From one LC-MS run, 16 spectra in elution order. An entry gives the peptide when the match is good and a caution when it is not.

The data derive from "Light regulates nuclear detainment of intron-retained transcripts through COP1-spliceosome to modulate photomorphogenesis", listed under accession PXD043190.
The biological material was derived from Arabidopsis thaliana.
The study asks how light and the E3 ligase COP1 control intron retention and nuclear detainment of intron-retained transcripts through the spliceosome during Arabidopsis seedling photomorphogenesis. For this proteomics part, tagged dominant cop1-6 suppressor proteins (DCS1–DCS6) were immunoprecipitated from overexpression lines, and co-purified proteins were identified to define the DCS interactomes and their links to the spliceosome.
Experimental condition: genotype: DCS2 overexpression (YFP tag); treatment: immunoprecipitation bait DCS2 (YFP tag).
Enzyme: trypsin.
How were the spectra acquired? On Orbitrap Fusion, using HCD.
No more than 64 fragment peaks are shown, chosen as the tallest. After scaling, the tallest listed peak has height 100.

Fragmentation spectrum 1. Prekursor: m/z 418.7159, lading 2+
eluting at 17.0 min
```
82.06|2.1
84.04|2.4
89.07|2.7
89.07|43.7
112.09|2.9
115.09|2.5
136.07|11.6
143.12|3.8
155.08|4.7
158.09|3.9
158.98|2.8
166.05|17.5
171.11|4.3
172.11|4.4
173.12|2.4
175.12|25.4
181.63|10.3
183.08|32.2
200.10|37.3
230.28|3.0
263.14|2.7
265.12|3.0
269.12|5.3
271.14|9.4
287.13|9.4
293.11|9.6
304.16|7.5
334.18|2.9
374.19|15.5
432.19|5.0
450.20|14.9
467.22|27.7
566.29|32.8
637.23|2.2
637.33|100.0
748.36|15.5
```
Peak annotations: 84.04 immonium E-H2O, 112.09 immonium R-NH3, 136.07 immonium Y, 143.12 int. AV-CO, 158.09 y1-NH3, 171.11 int. AV, 172.11 a2, 175.12 y1, 183.08 b2-NH3, 200.10 b2, 263.14 int. VY, 265.12 int. YE-CO, 271.14 b3, 287.13 y2-NH3, 293.11 int. YE, 304.16 y2, 334.18 int. AVY, 374.19 y6-H2O++, 450.20 y3-NH3, 467.22 y3, 566.29 y4, 637.33 y5, 748.36 y6-NH3
Candidate: AQAVYER
Assignment confidence: 99%
Could also be: n/a
Residues the ladder does not order: A1-Q2

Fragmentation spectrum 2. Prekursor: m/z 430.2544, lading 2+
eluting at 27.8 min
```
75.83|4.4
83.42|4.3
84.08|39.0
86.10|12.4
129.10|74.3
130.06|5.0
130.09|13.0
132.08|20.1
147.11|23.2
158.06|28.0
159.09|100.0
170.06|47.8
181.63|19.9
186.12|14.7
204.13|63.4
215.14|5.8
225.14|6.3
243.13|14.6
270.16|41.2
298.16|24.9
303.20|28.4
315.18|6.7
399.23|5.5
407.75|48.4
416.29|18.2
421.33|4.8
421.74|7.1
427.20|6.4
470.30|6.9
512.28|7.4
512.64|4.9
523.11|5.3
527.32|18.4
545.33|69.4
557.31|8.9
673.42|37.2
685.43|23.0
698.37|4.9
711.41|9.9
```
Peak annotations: 84.08 immonium K-NH3, 86.10 immonium L/I, 129.10 y1-H2O, 130.09 y1-NH3, 147.11 y1, 159.09 immonium W, 186.12 y2-H2O, 204.13 y2, 215.14 int. EL-CO, 243.13 int. EL, 298.16 b2-NH3, 303.20 y3, 315.18 b2, 399.23 int. ELVG, 416.29 y4, 421.74 p-NH3++, 427.20 b3-NH3, 470.30 int. KELV, 527.32 y5-H2O, 545.33 y5, 557.31 b4, 673.42 y6
Candidate: WKELVGK
Assignment confidence: 99%
Could also be: n/a
Residues the ladder does not order: none

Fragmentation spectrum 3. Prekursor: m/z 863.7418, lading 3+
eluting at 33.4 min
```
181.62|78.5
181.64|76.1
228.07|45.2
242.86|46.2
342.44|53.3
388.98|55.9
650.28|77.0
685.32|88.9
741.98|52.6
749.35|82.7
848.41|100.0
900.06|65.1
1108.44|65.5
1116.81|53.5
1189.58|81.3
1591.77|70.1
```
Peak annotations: 650.28 y6, 685.32 b6, 749.35 y7, 848.41 y8, 1189.58 y12
Candidate: RGDEQVKEESGANNGGLVVSGDESR
Assignment confidence: 60%
Could also be: n/a

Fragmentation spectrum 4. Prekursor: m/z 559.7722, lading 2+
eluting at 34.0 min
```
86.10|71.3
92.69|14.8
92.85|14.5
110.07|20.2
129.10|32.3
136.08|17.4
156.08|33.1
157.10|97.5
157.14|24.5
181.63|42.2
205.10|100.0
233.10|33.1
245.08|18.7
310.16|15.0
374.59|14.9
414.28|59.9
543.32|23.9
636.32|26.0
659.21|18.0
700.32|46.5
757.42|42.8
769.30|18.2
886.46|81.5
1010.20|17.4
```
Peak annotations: 129.10 y1-H2O, 205.10 a2, 233.10 b2, 414.28 y4, 543.32 y5, 757.42 y7, 886.46 y8
Candidate: TMEDVEPVAK
Assignment confidence: 90%
Could also be: n/a
Residues the ladder does not order: T1-M2, D4-V5, P7-K10

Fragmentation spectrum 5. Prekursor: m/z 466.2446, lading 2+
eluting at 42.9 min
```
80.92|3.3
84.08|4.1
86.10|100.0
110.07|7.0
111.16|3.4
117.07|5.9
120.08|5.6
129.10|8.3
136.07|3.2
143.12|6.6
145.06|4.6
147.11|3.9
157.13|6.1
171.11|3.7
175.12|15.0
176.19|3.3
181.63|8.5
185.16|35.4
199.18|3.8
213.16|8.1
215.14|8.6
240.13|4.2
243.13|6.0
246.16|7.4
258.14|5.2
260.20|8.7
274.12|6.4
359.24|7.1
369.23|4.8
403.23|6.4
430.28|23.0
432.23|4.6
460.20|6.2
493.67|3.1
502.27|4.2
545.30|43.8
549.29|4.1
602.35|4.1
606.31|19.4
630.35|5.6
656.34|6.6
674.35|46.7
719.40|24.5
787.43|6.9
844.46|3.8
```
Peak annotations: 86.10 immonium L/I, 117.07 a2, 143.12 int. GL-CO, 145.06 b2, 171.11 int. GL, 175.12 y1, 215.14 int. LE-CO, 240.13 b3-H2O, 243.13 int. LE, 246.16 y2, 258.14 b3, 359.24 y3, 430.28 y4, 545.30 y5, 656.34 y6-H2O, 674.35 y6, 787.43 y7, 844.46 y8
Candidate: SGLEDAIAR
Assignment confidence: 99%
Could also be: n/a
Residues the ladder does not order: none

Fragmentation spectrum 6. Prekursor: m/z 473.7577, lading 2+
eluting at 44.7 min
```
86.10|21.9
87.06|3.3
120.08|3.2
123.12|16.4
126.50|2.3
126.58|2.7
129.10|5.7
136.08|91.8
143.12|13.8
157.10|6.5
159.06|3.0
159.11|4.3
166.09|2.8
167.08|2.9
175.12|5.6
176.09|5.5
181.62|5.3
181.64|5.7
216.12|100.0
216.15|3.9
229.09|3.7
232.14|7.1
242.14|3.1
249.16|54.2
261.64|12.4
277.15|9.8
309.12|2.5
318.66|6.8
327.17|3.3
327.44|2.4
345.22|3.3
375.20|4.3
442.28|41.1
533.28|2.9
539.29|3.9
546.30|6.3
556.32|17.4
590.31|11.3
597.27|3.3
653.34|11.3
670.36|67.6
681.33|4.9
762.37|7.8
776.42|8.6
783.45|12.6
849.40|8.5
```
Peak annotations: 86.10 immonium L/I, 87.06 immonium N, 136.08 immonium Y, 175.12 y1, 229.09 int. NN, 232.14 y2, 249.16 a2, 277.15 b2, 327.17 y6-NH3++, 345.22 y3, 442.28 y4, 556.32 y5, 653.34 y6-NH3, 670.36 y6, 783.45 y7
Candidate: YLNNPLGR
Assignment confidence: 99%
Could also be: n/a
Residues the ladder does not order: none

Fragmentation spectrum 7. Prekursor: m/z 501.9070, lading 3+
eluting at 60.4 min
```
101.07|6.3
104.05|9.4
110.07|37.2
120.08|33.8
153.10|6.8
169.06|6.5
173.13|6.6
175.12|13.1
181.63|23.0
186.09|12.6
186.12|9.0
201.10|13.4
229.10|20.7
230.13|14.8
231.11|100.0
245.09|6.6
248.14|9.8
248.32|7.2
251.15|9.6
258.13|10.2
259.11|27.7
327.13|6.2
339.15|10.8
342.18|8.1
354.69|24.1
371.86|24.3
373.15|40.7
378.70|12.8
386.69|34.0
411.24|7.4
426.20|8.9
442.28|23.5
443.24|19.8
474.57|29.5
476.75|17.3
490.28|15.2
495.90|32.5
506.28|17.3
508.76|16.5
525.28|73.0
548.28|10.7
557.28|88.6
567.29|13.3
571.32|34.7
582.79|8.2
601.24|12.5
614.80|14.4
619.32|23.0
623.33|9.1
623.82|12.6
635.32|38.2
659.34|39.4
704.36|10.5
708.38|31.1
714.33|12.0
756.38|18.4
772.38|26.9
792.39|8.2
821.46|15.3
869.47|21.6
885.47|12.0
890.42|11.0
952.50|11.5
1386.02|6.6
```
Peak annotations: 101.07 a1, 104.05 immonium M, 110.07 immonium H, 120.08 immonium F, 175.12 y1, 201.10 int. PM-CO, 229.10 int. PM, 248.14 a2, 251.15 int. LH, 258.13 b2-H2O, 259.11 b2-NH3, 342.18 int. PML, 354.69 y6-CH4SO++, 371.86 y9+++, 373.15 b3-H2O, 386.69 y6++, 411.24 y7-CH4SO++, 426.20 b7-H2O++, 442.28 y4-CH4SO, 443.24 y7++, 476.75 y8-CH4SO++, 495.90 p-H2O+++, 506.28 y4, 508.76 y8++, 525.28 y9-CH4SO++, 548.28 y9-H2O++, 557.28 y9++, 571.32 y5-CH4SO, 601.24 b5-H2O, 614.80 y10++, 635.32 y5, 708.38 y6-CH4SO, 714.33 b6-H2O, 772.38 y6, 821.46 y7-CH4SO, 885.47 y7, 952.50 y8-CH4SO
Candidate: QFDPMLHEAIM(ox)R
Assignment confidence: 99%
Could also be: n/a
Residues the ladder does not order: Q1-F2, A9-M11

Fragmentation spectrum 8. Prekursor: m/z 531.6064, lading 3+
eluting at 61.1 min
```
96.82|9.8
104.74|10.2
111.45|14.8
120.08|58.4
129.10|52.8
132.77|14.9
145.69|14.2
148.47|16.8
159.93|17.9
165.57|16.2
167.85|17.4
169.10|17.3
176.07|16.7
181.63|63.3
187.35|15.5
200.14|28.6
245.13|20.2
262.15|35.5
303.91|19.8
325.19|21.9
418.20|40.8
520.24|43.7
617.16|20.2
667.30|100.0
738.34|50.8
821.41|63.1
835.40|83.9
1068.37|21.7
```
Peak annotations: 120.08 immonium F, 169.10 int. PA, 200.14 b2, 245.13 y2-NH3, 262.15 y2, 325.19 int. PLN, 418.20 y7++, 520.24 y4, 667.30 y5, 738.34 y6, 835.40 y7
Candidate: AKFPLNSPAFEESR
Assignment confidence: 90%
Could also be: n/a
Residues the ladder does not order: A1-K2, F3-S7, S13-R14

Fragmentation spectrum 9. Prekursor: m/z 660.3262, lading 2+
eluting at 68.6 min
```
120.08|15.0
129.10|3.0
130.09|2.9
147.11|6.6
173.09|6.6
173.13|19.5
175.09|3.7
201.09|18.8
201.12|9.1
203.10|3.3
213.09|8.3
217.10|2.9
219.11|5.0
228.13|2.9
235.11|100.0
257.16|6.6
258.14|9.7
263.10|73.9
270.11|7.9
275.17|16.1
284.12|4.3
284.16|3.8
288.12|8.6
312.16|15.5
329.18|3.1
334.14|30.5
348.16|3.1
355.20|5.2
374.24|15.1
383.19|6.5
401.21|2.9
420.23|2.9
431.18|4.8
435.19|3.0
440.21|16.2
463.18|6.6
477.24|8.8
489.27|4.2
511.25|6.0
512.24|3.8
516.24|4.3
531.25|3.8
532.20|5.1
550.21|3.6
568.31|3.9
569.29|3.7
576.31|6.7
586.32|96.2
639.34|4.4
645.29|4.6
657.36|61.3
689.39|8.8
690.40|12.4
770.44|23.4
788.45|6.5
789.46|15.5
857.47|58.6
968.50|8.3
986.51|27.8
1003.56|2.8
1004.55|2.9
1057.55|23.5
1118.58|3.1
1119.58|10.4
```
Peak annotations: 120.08 immonium F, 129.10 y1-H2O, 130.09 y1-NH3, 147.11 y1, 173.09 int. AE-CO, 173.13 int. SL-CO, 201.09 int. AE, 201.12 int. SL, 213.09 int. PD, 219.11 int. FA, 228.13 int. VQ, 235.11 a2, 257.16 y2-H2O, 258.14 y2-NH3, 263.10 b2, 270.11 int. AES-H2O, 275.17 y2, 284.12 int. APD, 288.12 int. AES, 312.16 int. PDV, 329.18 y6++, 334.14 b3, 348.16 int. FAE, 374.24 y3, 383.19 int. APDV, 401.21 int. AESL, 435.19 a4, 440.21 int. PDVQ, 463.18 b4, 489.27 y4, 532.20 b5-H2O, 550.21 b5, 568.31 y5-H2O, 569.29 y5-NH3, 586.32 y5, 639.34 y6-H2O, 645.29 b6-H2O, 657.36 y6, 770.44 y7, 857.47 y8, 968.50 y9-H2O, 986.51 y9, 1057.55 y10
Candidate: DFAESLAPDVQK
Assignment confidence: 99%
Could also be: n/a
Residues the ladder does not order: D1-F2

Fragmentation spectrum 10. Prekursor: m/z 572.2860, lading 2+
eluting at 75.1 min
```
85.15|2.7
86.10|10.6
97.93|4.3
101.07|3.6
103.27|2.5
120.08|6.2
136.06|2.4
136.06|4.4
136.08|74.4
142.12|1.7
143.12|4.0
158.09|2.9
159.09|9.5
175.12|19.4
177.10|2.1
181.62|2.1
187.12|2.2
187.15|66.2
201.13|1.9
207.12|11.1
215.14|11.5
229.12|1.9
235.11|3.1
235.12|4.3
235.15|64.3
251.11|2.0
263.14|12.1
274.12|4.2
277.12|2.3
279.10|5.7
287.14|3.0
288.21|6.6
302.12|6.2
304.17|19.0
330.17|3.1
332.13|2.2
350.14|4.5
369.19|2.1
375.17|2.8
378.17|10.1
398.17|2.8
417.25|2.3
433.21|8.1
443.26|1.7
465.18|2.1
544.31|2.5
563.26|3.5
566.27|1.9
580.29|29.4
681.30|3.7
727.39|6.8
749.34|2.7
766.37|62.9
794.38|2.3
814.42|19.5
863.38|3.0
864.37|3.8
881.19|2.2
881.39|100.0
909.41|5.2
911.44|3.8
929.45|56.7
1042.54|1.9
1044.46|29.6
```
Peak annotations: 86.10 immonium L/I, 120.08 immonium F, 136.08 immonium Y, 158.09 y1-NH3, 175.12 y1, 187.15 a2, 215.14 b2, 288.21 y2, 330.17 b3, 332.13 int. DSF-H2O, 350.14 int. DSF, 398.17 int. SFY, 417.25 y3, 727.39 y5, 814.42 y6, 911.44 y7-H2O, 929.45 y7, 1042.54 y8
Candidate: TLDSFYELR
Assignment confidence: 99%
Could also be: n/a
Residues the ladder does not order: F5-Y6

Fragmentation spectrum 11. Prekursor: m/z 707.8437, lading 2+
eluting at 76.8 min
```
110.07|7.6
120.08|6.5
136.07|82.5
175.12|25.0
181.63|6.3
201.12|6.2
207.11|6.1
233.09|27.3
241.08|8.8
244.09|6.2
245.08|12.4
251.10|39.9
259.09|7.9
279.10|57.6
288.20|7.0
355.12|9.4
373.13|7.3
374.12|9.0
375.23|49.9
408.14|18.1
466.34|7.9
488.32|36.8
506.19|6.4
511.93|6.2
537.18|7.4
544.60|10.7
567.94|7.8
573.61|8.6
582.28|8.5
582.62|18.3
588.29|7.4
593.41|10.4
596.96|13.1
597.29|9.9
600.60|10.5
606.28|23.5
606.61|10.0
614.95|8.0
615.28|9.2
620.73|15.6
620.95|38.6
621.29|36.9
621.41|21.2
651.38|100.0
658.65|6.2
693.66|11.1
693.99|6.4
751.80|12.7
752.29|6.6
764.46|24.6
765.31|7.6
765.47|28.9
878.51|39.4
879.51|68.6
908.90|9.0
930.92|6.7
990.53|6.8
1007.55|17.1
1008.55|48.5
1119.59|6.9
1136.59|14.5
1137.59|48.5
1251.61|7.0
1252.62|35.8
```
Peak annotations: 136.07 immonium Y, 175.12 y1, 201.12 int. IS, 241.08 int. EE-H2O, 244.09 int. EN, 245.08 int. DE, 251.10 a2, 259.09 int. EE, 279.10 b2, 288.20 y2, 355.12 int. EEN-H2O, 373.13 int. EEN, 374.12 int. DEE, 375.23 y3, 408.14 b3, 488.32 y4, 537.18 b4, 651.38 y5, 764.46 y6, 878.51 y7, 1007.55 y8, 1136.59 y9, 1251.61 y10
Candidate: YDEENIYISIR
Assignment confidence: 99%
Could also be: n/a
Residues the ladder does not order: none

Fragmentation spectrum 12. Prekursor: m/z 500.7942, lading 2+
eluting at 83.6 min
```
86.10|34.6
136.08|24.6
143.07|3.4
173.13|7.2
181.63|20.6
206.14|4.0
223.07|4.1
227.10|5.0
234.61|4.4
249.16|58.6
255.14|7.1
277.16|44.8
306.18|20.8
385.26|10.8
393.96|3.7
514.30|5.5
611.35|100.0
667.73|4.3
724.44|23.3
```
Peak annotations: 86.10 immonium L/I, 136.08 immonium Y, 227.10 int. PE, 249.16 a2, 255.14 y2-NH3, 277.16 b2, 306.18 y5++, 385.26 y3, 514.30 y4, 611.35 y5, 724.44 y6
Candidate: LYIPEIPR
Assignment confidence: 99%
Could also be: n/a
Residues the ladder does not order: L1-Y2, I6-R8

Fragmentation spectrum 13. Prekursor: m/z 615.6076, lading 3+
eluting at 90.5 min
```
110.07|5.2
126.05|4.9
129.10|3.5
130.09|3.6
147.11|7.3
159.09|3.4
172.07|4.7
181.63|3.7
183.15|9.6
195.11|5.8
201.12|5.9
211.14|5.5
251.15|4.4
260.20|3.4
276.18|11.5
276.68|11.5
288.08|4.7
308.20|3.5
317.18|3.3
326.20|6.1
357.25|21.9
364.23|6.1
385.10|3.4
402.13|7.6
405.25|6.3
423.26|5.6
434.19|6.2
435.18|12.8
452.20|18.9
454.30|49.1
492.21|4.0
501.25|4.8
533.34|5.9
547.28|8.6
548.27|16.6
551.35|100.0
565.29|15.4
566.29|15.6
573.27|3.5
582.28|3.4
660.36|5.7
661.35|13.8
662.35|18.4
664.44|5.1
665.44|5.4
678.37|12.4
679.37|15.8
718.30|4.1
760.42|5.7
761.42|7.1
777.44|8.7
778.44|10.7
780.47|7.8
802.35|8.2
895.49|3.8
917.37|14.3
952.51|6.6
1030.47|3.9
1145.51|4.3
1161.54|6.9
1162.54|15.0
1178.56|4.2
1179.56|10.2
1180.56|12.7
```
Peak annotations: 159.09 immonium W, 492.21 b4, 501.25 y3, 718.30 b6, 802.35 y5, 917.37 y6, 1030.47 y7
Candidate: FSQEPEPIDWDYYR
Assignment confidence: 90%
Could also be: n/a
Residues the ladder does not order: F1-E4, P5-E6, W10-D11, Y12-R14
Probable co-eluting peptide: QWHIIVNGDDIPPPIK [z=3] - 147.11 y1, 260.20 y2, 357.25 y3, 452.20 b3, 454.30 y4, 551.35 y5, 565.29 b4, 664.44 y6, 678.37 b5, 777.44 b6, 1178.56 b10

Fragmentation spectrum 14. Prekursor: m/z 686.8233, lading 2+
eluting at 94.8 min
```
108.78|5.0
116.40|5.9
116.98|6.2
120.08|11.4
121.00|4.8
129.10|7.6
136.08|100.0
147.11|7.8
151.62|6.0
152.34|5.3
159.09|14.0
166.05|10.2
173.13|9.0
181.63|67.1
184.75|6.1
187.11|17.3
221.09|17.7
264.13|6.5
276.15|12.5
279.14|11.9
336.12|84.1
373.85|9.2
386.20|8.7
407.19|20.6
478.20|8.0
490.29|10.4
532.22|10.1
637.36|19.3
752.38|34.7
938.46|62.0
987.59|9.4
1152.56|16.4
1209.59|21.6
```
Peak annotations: 120.08 immonium F, 129.10 y1-H2O, 136.08 immonium Y, 147.11 y1, 159.09 immonium W, 221.09 b2, 276.15 y2, 336.12 b3, 490.29 y4, 637.36 y5, 752.38 y6, 938.46 y7, 1152.56 y9, 1209.59 y10
Candidate: YGDVWDFTIEK
Assignment confidence: 99%
Could also be: n/a
Residues the ladder does not order: T8-I9

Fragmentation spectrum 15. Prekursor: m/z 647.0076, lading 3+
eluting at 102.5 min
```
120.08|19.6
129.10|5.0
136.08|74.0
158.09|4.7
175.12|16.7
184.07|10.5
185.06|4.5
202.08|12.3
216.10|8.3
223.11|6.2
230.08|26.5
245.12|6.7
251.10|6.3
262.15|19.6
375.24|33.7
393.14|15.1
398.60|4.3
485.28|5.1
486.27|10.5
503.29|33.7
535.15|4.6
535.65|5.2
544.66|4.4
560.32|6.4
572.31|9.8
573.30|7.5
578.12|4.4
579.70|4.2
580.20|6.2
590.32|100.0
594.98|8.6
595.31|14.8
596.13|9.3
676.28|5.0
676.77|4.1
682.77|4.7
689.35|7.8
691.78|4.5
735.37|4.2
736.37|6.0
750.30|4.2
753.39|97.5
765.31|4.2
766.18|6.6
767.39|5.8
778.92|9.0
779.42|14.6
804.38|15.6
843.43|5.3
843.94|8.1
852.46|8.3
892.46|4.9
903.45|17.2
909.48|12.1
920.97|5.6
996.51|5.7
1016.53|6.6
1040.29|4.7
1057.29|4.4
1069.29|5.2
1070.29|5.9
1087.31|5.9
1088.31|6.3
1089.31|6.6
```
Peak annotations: 129.10 a2, 560.32 y5, 594.98 y17+++, 595.31 y17+++ M+1, 689.35 y6, 778.92 y15++, 779.42 y15++ M+1, 804.38 y7, 843.43 y16++, 843.94 y16++ M+1, 903.45 y8, 1016.53 y9
Candidate: VGPEGGLAELIVDEAEGRK
Assignment confidence: 90%
Could also be: n/a
Residues the ladder does not order: V1-G2, G5-L10, A15-K19

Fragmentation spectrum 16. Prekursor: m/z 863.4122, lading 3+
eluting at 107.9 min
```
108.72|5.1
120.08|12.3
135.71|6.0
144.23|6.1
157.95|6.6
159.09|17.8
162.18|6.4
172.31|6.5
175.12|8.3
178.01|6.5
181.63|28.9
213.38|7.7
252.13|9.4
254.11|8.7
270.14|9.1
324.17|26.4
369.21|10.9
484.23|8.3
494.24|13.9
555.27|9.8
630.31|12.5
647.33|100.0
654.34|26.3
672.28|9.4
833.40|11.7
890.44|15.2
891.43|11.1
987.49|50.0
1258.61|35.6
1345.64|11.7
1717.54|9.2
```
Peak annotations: 120.08 immonium F, 159.09 immonium W, 175.12 y1, 252.13 int. PTA-H2O, 270.14 int. PTA, 324.17 y5++, 369.21 int. PTAV, 484.23 b5, 494.24 y8++, 555.27 b6, 630.31 y5-NH3, 647.33 y5, 654.34 b7, 833.40 y6, 890.44 y7, 987.49 y8, 1258.61 y11, 1345.64 y12
Candidate: IGDPTAVGQEQFSPSSPGWPPFMR
Assignment confidence: 90%
Could also be: n/a
Residues the ladder does not order: I1-T5, G8-F12, P14-S16, P20-M23